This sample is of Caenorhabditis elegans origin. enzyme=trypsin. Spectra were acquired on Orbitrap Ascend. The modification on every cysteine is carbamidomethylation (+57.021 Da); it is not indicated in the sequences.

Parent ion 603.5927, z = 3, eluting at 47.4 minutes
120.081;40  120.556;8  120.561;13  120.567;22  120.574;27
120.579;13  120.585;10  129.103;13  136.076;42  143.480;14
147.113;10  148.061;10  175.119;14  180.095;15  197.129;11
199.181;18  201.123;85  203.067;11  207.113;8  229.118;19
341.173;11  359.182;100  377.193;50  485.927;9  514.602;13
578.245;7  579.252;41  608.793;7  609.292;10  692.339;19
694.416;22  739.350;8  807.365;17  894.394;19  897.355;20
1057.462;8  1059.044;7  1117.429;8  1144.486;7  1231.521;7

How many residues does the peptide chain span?
Length: 15 residues.

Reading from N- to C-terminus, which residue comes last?
The residue is arginine (R).

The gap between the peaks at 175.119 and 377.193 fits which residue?
Here the gap is 202.074, a match for tryptophan (W) with oxidation with its residue mass of 202.074.

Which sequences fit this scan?
DIDSFSSYSDISDW[Oxidation]R
Estimated confidence: 0.90

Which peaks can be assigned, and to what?
120.081 is Imm-F, 136.076 is Imm-Y, 175.119 is y1, 201.123 is a2, 203.067 is DS internal, 229.118 is b2, 359.182 is y2-18, 377.193 is y2, 578.245 is b5, 579.252 is y4, 692.339 is y5, 807.365 is y6, 894.394 is y7, 897.355 is b8-18, 1057.462 is y8, 1117.429 is b10, 1144.486 is y9, 1231.521 is y10

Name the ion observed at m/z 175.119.
m/z 175.119 is identified as y1, representing the last residue (R), charge 1+.

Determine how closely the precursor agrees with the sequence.
Taking 603.5918 as the calculated m/z, the error equals +1.4 ppm.

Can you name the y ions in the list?
y1, y2, y4, y5, y6, y7, y8, y9 and y10.